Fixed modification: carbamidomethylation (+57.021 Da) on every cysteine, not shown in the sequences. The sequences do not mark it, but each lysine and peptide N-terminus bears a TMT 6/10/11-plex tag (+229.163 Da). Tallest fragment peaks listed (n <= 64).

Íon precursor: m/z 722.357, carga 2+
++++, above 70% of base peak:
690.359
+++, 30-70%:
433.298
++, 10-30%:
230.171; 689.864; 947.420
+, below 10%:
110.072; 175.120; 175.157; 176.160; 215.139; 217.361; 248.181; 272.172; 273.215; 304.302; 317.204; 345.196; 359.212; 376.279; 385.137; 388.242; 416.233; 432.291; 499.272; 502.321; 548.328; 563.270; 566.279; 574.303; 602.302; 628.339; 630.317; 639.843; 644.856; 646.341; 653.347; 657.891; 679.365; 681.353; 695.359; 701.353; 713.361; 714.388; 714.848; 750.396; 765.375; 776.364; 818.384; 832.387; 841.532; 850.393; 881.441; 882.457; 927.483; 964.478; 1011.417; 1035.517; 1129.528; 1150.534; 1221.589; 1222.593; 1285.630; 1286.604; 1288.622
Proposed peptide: DAM(ox)MAMN(deam)GK
How sure: 0.99
Bonds covered: 8 of 8 | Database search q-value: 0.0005 | Protein: Cold-inducible RNA-binding protein (Cirbp, P60825) | Location: 62-70 | Observed mass: 1442.699 Da
Fragment ions:
| m/z | ion |
|---|---|
| 376.279 | y1 |
| 433.298 | y2 |
| 548.328 | y3 |
| 679.365 | y4 |
| 750.396 | y5 |
| 881.441 | y6 |
| 345.196 | b1 |
| 416.233 | b2 |
| 563.270 | b3 |
| 1011.417 | b7 |
| 964.478 | y7-64 |
| 1035.517 | y8-64 |
| 499.272 | b3-64 |
| 701.353 | b5-64 |
| 832.387 | b6-64 |
| 947.420 | b7-64 |
| 317.204 | a1 |
| 388.242 | a2 |
| 690.359 | parent-64^2 |
| 713.361 | parent-18^2 |
| 230.171 | whole tag |

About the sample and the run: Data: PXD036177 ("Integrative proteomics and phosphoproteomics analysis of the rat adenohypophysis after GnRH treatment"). Organism: Rattus norvegicus. Sample details: material: adenohypophysis; multiplexed conditions: negative control and GnRH (gonadorelin) treated. Proteins were proteolysed with trypsin. Fragmentation was carried out by HCD, with Q Exactive HF as the instrument.